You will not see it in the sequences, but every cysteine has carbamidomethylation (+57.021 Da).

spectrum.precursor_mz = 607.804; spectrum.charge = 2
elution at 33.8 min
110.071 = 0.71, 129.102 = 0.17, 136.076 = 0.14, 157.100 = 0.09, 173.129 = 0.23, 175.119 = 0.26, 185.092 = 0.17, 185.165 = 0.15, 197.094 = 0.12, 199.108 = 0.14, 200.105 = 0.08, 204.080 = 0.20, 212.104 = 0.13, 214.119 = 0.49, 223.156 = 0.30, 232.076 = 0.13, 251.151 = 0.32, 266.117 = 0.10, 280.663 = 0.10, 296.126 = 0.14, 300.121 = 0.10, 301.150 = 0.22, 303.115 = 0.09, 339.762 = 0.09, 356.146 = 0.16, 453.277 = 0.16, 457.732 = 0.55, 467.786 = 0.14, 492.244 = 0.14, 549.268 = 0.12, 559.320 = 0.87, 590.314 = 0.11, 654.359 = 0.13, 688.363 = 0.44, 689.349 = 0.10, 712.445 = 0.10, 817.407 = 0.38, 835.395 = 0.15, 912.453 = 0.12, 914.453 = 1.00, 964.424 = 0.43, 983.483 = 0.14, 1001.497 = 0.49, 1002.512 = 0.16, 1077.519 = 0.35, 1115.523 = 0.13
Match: VNSPEEPSLSR
Conf.: 99%
Formula: C50H83N15O20 | Backbone bonds with an ion: 7 of 10 | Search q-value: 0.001 | Species: Homo sapiens | Termini: one end was not made by the enzyme | Order taken from the database: P7-S10
Assigned peaks: 175.119 [y1] | 185.092 [internal SP] | 197.094 [b2-NH3] | 214.119 [b2] | 301.150 [b3] | 356.146 [internal PEE] | 457.732 [y8^2] | 492.244 [y9-H2O^2] | 549.268 [y10-H2O^2] | 559.320 [y5] | 688.363 [y6] | 817.407 [y7] | 914.453 [y8] | 983.483 [y9-H2O] | 1001.497 [y9] | 1115.523 [y10]

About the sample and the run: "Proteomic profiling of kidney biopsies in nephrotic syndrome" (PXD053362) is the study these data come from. Sample from Homo sapiens. Sample conditions: material: laser-microdissected kidney biopsy tissue (FFPE); clinical group: idiopathic nephrotic syndrome. Proteins were proteolysed with trypsin. Instrument: Orbitrap Exploris 480 (fragmentation by HCD).